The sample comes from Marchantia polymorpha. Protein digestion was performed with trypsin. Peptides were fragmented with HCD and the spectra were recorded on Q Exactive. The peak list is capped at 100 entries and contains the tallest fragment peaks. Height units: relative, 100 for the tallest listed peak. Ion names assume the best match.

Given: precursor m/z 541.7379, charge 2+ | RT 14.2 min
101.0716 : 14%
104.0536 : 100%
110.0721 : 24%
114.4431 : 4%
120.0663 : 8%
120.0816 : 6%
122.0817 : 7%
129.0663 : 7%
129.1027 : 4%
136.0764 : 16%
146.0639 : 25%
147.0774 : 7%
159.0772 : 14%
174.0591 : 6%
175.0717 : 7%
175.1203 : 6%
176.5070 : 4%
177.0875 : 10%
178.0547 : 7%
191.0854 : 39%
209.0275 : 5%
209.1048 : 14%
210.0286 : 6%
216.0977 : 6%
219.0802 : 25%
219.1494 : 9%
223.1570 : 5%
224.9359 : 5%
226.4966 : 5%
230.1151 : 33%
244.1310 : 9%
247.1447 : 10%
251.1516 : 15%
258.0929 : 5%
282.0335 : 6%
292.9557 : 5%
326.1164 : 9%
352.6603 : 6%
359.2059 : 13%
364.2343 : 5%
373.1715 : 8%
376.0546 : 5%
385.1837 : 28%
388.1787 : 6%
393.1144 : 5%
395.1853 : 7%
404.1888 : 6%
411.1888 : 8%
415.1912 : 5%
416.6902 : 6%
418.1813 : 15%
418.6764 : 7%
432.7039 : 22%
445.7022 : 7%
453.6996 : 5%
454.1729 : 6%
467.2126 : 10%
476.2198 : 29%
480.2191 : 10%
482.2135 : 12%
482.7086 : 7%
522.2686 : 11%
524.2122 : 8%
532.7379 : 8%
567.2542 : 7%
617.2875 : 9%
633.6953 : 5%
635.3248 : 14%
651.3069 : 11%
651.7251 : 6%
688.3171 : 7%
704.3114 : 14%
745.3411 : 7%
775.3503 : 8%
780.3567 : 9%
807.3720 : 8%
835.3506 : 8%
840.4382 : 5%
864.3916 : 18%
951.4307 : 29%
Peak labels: 104.0536 imm M; 191.0854 a2; 230.1151 y3-H2O; 476.2198 y10++; 951.4307 y10; 385.1837 y4; 219.0802 b2; 110.0721 imm H; 432.7039 y9++; 864.3916 y9; 251.1516 internal HI; 418.1813 b8++; 159.0772 y2-H2O; 635.3248 y6; 209.1048 internal HA; 101.0716 internal AG-CO; 482.2135 b10++; 177.0875 y2; 467.2126 y10-H2O++; 807.3720 y8; 532.7379 precursor-H2O++; 835.3506 b8; 120.0663 y1; 129.0663 internal AG; 395.1853 y8-H2O++; 404.1888 y8++; 453.6996 b9++; 223.1570 internal HI-CO; 258.0929 b3-H2O
ID: MSGGDHIHAGT (confident)
Chemical formula: C43H67N15O16S; Calculated monoisotopic mass: 1081.4611 Da; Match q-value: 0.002; Source protein: Ribulose bisphosphate carboxylase large chain (rbcL, P06292); Residues: 320-330; Measured neutral mass: 1081.461 Da; Termini: one end was not made by the enzyme